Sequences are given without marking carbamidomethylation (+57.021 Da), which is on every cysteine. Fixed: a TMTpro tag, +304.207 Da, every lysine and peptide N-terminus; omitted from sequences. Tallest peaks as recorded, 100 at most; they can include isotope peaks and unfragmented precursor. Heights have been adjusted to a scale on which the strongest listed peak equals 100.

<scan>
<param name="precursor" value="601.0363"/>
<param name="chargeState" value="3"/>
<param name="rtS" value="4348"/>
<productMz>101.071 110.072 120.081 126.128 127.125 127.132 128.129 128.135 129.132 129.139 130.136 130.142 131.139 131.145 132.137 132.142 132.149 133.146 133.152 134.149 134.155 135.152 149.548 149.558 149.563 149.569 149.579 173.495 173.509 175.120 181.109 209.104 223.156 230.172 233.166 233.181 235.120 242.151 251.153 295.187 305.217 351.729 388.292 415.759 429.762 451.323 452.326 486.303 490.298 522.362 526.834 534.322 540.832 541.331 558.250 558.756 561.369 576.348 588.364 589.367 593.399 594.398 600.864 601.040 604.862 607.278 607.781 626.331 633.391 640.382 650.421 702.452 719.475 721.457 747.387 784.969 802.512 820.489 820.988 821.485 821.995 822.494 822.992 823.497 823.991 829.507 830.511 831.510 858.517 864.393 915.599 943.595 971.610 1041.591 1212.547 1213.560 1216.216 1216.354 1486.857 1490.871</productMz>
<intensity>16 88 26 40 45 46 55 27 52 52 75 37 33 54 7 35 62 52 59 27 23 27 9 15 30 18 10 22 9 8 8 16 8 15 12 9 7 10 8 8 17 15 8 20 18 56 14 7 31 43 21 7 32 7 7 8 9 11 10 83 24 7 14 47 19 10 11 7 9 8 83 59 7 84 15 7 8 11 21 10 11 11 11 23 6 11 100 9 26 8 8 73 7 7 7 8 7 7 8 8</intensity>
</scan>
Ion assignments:
451.323: y1 +K
522.362: y2 +A
593.399: y3 +A
650.421: y4 +G
721.457: y5 +A
858.517: y6 +H
429.762: y6++
971.610: y7 +L
486.303: y7++
490.298: b2 +GQ
589.367: b3 +V
702.452: b4 +L
830.511: b5 +Q
943.595: b6 +L
540.832: b7++ +H
576.348: b8++ +A
604.862: b9++ +G
640.382: b10++ +A
633.391: y4-NH3
561.369: a3
802.512: a5
915.599: a6
601.040: p+++
181.109: int HA-CO
209.104: int HA
223.156: int LH-CO
242.151: int LQ
251.153: int LH
101.071: Q immonium
110.072: H immonium
305.217: whole tag
126.128: reporter
127.125: reporter
127.132: reporter
128.129: reporter
128.135: reporter
129.132: reporter
129.139: reporter
130.136: reporter
130.142: reporter
131.139: reporter
131.145: reporter
132.137: reporter
132.142: reporter
132.149: reporter
133.146: reporter
133.152: reporter
134.149: reporter
134.155: reporter
135.152: reporter
452.326: y1 iso1
541.331: b7++ iso1
594.398: y3 iso1
831.510: b5 iso1
Rank 1: GQVLQLHAGAAK - 99%
Calculated monoisotopic mass: 1800.0867 Da
Precursor mass error: +0.2 ppm
Backbone bonds with an ion: 10 of 11
Protein: Peroxisomal 2,4-dienoyl-CoA reductase [(3E)-enoyl-CoA-producing] (Decr2, Q9WV68)
Position in protein: 171-182
Organism: Mus musculus

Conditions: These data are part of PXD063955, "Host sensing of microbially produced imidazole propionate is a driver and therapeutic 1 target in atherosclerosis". The sample was obtained from Mus musculus. Peptides were generated by digestion with trypsin. The spectra come from Orbitrap Fusion, and fragmentation was by HCD.